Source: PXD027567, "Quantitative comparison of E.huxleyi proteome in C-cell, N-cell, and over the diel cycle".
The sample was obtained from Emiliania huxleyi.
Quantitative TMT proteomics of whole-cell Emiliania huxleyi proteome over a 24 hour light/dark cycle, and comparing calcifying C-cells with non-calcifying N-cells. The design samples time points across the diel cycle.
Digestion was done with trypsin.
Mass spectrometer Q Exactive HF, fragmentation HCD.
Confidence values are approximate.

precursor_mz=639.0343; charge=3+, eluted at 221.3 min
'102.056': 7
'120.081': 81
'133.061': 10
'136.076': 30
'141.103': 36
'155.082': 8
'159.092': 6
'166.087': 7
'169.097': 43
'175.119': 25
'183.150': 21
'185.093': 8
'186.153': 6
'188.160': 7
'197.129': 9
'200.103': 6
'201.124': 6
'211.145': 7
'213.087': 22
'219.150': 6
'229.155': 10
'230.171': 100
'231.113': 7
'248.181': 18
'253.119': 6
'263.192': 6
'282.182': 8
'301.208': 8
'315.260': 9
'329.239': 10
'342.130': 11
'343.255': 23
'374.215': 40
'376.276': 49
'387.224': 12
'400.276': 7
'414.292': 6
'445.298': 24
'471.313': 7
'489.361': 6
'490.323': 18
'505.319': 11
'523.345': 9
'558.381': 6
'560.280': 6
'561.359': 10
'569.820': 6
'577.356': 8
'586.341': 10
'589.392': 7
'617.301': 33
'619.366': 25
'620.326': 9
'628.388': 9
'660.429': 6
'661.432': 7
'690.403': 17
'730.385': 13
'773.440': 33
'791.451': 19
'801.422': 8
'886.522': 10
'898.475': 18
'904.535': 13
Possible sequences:
- [TMT6plex]-IFEATLLPALGADAQR - 99%
Precursor error: +1.7 ppm; Backbone bonds with an ion: 13 of 15
Peak labels:
ion	m/z
immonium E	102.056
immonium F	120.081
y1	175.119
whole tag	230.171
LPA internal	282.182
a1	315.260
b1	343.255
y3	374.215
b2	490.323
y5	560.280
y6	617.301
b3	619.366
b4	690.403
y7	730.385
b5-H2O	773.440
b5	791.451
y8	801.422
b6-H2O	886.522
y9	898.475
b6	904.535